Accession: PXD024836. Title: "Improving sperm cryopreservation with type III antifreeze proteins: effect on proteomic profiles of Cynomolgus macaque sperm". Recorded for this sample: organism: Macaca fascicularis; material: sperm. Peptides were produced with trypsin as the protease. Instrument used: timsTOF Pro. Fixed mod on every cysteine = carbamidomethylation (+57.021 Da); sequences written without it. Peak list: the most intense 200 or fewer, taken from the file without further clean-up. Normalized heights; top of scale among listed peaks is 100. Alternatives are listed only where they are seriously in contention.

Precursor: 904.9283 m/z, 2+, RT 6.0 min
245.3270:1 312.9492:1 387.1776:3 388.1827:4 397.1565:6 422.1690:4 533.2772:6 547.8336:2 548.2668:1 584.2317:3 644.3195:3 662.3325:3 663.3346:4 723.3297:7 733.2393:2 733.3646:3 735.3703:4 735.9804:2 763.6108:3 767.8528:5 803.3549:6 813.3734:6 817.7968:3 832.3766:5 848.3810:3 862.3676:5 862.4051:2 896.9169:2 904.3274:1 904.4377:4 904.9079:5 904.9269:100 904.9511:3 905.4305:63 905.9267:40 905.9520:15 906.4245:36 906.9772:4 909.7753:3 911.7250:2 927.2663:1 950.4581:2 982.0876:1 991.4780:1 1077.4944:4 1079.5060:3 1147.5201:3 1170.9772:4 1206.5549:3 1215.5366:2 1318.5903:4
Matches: {"IAYQQQSQEAEKEEK": "strong"}
Mods: none
Calculated mass: 1807.8588 Da
Precursor mass error: -9.3 ppm
Backbone bonds with an ion: 5 of 14
Measured neutral mass: 1807.842 Da
Cleavage: one end was not made by the enzyme
Order taken from the database: A2-Q6, S7-Q8, E11-K15
Ions assigned:
662.3325 y5
733.3646 y6
862.4051 y7
1077.4944 y9
848.3810 y14²⁺
1147.5201 b10
387.1776 y3-H2O
644.3195 y5-H2O
904.9269 prec²⁺
905.4305 prec²⁺ M+1
905.9267 prec²⁺ M+2
906.4245 prec²⁺ M+3